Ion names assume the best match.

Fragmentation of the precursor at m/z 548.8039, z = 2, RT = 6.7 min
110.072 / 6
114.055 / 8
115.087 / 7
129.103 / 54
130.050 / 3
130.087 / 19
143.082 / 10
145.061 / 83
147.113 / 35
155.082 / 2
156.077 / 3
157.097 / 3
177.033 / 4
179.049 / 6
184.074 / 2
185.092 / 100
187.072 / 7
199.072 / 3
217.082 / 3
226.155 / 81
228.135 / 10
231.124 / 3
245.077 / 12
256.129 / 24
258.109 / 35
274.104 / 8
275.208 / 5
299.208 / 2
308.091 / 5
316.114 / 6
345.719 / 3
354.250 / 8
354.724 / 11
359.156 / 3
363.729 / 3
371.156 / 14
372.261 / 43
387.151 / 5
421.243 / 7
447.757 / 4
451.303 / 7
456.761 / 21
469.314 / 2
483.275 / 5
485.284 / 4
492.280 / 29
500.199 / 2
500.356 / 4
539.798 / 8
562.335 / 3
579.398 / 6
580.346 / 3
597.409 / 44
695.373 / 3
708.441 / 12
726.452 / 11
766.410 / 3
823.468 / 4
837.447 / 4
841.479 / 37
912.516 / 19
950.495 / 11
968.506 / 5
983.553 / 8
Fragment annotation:
| m/z | ion |
|---|---|
| 147.113 | y1 +K |
| 275.208 | y2 +K |
| 372.261 | y3 +P |
| 500.356 | y4 +K |
| 597.409 | y5 +P |
| 299.208 | y5++ |
| 726.452 | y6 +E |
| 363.729 | y6++ |
| 841.479 | y7 +D |
| 421.243 | y7++ |
| 912.516 | y8 +A |
| 456.761 | y8++ |
| 983.553 | y9 +A |
| 492.280 | y9++ |
| 114.055 | b1 +[Acetyl]-A |
| 185.092 | b2 +A |
| 256.129 | b3 +A |
| 371.156 | b4 +D |
| 500.199 | b5 +E |
| 950.495 | b9 |
| 129.103 | y1-H2O |
| 130.087 | y1-NH3 |
| 354.250 | y3-H2O |
| 708.441 | y6-H2O |
| 354.724 | y6-H2O++ |
| 823.468 | y7-H2O |
| 447.757 | y8-H2O++ |
| 483.275 | y9-H2O++ |
| 157.097 | a2 |
| 228.135 | a3 |
| 539.798 | p-H2O++ |
| 115.087 | int. AA-CO |
| 143.082 | int. AA |
| 187.072 | int. AD |
| 217.082 | int. DE-CO |
| 226.155 | int. PK |
| 245.077 | int. DE |
| 258.109 | int. AAD |
| 316.114 | int. ADE |
| 387.151 | int. AADE |
| 451.303 | int. PKPK |
Best candidate: [Acetyl]-AAADEPKPKK
Match probability: 99%
Molecular formula: C48H81N13O16; Calculated mass: 1095.5924 Da; Mass error: +0.7 ppm; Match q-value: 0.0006; Stretches of unproven order: none

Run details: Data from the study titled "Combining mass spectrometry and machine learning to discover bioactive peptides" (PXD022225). The sample was obtained from Mus musculus. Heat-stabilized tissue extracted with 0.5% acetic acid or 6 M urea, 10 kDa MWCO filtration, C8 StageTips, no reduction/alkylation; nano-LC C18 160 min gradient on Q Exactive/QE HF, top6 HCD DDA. Take into account that no protease digestion was applied to these peptides. Peptide fragmentation: HCD.